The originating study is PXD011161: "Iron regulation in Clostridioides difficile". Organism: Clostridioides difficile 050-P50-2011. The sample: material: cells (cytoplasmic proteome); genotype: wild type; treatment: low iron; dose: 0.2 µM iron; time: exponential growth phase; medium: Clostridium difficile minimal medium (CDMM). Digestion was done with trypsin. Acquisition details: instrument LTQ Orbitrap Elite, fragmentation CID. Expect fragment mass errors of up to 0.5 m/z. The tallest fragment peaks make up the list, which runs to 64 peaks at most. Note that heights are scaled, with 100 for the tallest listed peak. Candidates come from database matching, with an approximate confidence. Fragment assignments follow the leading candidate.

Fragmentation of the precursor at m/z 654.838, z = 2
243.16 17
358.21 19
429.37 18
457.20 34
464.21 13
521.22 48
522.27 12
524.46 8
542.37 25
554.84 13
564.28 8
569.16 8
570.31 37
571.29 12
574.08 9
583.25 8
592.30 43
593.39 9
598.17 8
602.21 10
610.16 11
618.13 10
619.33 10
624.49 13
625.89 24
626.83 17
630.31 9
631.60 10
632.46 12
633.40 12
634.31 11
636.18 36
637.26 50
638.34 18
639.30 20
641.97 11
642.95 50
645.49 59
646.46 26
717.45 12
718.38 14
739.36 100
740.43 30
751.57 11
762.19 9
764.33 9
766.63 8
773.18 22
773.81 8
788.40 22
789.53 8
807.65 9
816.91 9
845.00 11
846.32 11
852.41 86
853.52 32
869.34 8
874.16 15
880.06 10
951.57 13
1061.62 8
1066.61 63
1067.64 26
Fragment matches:
mz,ion
464.21,y4
521.22,y5
592.30,y6
739.36,y7
852.41,y8
951.57,y9
1066.61,y10
243.16,b2
358.21,b3
457.20,b4
570.31,b5
717.45,b6
788.40,b7
1061.62,b10
542.37,a5
645.49,p-H2O++
522.27,y5 isotope
571.29,b5 isotope
593.39,y6 isotope
740.43,y7 isotope
789.53,b7 isotope
853.52,y8 isotope
1067.64,y10 isotope
Matches: {"LEDVIFAGTDTK": 0.99}
Calculated monoisotopic mass: 1307.6609 Da
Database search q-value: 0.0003
Taxon: Clostridioides difficile
Precursor neutral mass: 1307.661 Da